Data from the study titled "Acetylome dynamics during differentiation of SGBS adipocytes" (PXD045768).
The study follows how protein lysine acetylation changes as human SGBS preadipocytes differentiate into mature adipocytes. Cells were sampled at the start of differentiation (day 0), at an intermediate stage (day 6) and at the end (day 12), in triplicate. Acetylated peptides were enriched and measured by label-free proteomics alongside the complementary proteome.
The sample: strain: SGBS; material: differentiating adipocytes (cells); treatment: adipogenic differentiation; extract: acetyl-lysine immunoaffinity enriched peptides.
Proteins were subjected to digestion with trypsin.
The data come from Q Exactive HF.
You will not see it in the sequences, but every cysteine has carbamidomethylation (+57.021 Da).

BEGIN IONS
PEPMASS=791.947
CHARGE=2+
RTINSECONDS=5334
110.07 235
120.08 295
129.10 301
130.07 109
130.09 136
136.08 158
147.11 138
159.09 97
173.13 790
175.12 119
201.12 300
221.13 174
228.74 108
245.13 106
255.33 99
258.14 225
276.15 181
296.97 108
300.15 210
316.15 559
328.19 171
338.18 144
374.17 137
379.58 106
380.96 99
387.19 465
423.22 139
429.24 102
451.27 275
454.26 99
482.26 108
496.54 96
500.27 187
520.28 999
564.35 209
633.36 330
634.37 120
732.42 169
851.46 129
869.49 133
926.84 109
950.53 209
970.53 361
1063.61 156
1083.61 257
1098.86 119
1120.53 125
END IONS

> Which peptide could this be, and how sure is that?
SLDALITHVLPFEK, probability 0.99

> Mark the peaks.
147.11 is y(1), 276.15 is y(2), 423.22 is y(3), 520.28 is y(4), 633.36 is y(5), 732.42 is y(6), 869.49 is y(7), 970.53 is y(8), 1083.61 is y(9), 634.37 is y(11)++, 201.12 is b(2), 316.15 is b(3), 387.19 is b(4), 500.27 is b(5), 851.46 is b(8), 950.53 is b(9), 1063.61 is b(10), 129.10 is y(1)-H2O, 130.09 is y(1)-NH3, 258.14 is y(2)-H2O, 482.26 is b(5)-H2O, 173.13 is a(2), 245.13 is int. PF, 300.15 is int. LDA, 338.18 is int. THV, 374.17 is int. PFE, 451.27 is int. ITHV, 110.07 is H immonium, 120.08 is F immonium

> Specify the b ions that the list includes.
b2, b3, b4, b5, b8, b9 and b10.